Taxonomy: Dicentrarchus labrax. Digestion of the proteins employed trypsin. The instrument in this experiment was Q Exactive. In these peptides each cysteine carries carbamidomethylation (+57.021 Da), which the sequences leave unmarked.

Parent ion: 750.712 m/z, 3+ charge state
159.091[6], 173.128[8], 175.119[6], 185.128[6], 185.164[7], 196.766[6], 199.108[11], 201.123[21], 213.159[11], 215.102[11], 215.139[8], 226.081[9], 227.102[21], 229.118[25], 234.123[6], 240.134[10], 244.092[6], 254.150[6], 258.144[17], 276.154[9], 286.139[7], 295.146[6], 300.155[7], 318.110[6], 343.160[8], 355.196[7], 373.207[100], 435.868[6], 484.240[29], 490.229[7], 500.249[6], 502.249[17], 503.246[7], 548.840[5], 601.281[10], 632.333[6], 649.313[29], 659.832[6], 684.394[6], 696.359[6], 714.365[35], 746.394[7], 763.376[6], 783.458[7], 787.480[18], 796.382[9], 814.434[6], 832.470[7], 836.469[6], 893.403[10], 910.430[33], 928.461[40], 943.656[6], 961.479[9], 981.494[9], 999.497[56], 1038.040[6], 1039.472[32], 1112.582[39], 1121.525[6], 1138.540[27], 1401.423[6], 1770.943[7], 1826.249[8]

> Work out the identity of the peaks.
276.154 y2
373.207 y3
502.249 y4
649.313 y5
796.382 y6
910.430 y7
1039.472 y8
1138.540 y9
258.144 b2
601.281 b5
714.365 b6
928.461 b8
999.497 b9
500.249 b9++
1112.582 b10
355.196 y3-H2O
484.240 y4-H2O
893.403 y7-NH3
240.134 b2-H2O
696.359 b6-H2O
981.494 b9-H2O
185.128 internal AI
185.164 internal LV-CO
199.108 internal EP-CO
201.123 internal LD-CO
213.159 internal LV
215.102 internal VD
226.081 internal EN-H2O
227.102 internal EP
229.118 internal LD
244.092 internal EN
286.139 internal VDA
295.146 internal FF
300.155 internal DAI
343.160 internal VEN
490.229 internal VENF

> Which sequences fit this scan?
{"KELDDLVDAIVENFFEPEK": 0.99}

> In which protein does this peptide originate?
Phosphoglucomutase 2 (pgm2, A0A8C4IV70), residues 589 to 607.

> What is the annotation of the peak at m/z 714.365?
m/z 714.365 is due to b6, that is, the first 6 residues (KELDDL), charge 1+.

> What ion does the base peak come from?
It is y3 at m/z 373.207: the last 3 residues (PEK), charge 1+.